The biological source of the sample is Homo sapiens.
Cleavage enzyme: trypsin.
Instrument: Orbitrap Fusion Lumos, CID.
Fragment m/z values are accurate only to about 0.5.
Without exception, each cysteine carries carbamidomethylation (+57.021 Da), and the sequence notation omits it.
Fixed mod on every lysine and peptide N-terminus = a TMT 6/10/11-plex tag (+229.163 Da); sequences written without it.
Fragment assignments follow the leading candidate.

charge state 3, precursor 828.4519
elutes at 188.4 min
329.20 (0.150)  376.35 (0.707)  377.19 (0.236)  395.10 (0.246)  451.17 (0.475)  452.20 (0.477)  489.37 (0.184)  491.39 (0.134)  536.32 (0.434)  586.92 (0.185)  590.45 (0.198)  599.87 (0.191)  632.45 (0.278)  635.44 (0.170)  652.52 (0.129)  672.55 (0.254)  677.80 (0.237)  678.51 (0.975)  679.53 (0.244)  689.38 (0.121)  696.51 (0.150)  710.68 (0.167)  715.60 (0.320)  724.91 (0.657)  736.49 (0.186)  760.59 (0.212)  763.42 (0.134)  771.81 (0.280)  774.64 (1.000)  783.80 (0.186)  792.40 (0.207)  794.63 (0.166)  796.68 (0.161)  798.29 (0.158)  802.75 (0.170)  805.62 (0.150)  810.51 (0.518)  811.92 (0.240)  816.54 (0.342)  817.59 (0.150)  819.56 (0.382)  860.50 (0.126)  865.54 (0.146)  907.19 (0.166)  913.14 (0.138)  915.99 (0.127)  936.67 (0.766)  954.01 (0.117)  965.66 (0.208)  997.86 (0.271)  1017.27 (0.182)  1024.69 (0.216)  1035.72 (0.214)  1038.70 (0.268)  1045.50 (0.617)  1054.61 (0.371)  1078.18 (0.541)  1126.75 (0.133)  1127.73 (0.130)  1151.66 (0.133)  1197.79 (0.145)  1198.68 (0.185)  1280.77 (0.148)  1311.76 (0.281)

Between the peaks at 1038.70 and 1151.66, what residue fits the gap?
Gap of 112.96 observed, consistent with residue mass 113.08 for leucine or isoleucine (L/I).

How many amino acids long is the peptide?
It contains 18 residues.

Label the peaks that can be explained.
{"y1": 376.35, "y2": 536.32, "y3": 635.44, "y4": 736.49, "y6": 936.67, "y7": 1035.72, "y8 2+": 586.92, "y17 2+": 1078.18, "b1": 329.20, "b6": 794.63, "b8": 1038.70, "b9": 1151.66, "b10": 1311.76, "b11 2+": 724.91, "b12 2+": 774.64, "b17 2+": 1054.61, "b14-H2O 2+": 865.54, "b16-H2O 2+": 965.66, "y1 isotope": 377.19}

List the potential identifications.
{"VPAPSIEDICHVLSTVCK": "99%"}

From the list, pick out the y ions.
y1, y2, y3, y4, y6, y7, y8 and y17.